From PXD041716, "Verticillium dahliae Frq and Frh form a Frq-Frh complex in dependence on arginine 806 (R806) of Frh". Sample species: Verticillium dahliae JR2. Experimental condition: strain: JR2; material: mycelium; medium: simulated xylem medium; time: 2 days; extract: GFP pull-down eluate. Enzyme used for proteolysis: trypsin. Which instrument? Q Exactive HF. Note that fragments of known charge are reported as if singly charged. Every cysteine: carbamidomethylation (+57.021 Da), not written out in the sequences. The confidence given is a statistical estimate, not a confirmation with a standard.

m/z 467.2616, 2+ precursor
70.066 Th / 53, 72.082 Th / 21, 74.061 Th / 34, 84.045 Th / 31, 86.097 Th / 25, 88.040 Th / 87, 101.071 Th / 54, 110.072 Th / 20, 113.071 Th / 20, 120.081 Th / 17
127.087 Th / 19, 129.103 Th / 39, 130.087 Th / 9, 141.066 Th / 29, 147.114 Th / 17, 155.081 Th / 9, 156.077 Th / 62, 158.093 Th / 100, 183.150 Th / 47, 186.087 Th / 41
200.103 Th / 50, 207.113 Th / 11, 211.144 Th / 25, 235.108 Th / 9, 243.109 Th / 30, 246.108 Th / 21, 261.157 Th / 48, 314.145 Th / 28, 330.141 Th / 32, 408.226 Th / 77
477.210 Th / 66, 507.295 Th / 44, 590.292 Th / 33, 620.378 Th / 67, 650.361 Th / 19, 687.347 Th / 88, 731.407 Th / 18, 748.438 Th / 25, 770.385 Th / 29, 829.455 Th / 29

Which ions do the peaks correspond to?
147.114 → y1
261.157 → y3
408.226 → y4
507.295 → y5
620.378 → y6
748.438 → y7
186.087 → b2
314.145 → b3
129.103 → y1-H2O
130.087 → y1-NH3
731.407 → y7-NH3
770.385 → b8-NH3
158.093 → a2
72.082 → immonium V
84.045 → immonium Q-NH3
86.097 → immonium L/I
101.071 → immonium Q
120.081 → immonium F

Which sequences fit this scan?
NAQLVFGGK (99%)

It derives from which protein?
Nitroreductase domain-containing protein (BJF96_g9253, A0A2J8DG38), residues 176 to 184.

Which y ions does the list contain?
y1, y3, y4, y5, y6 and y7.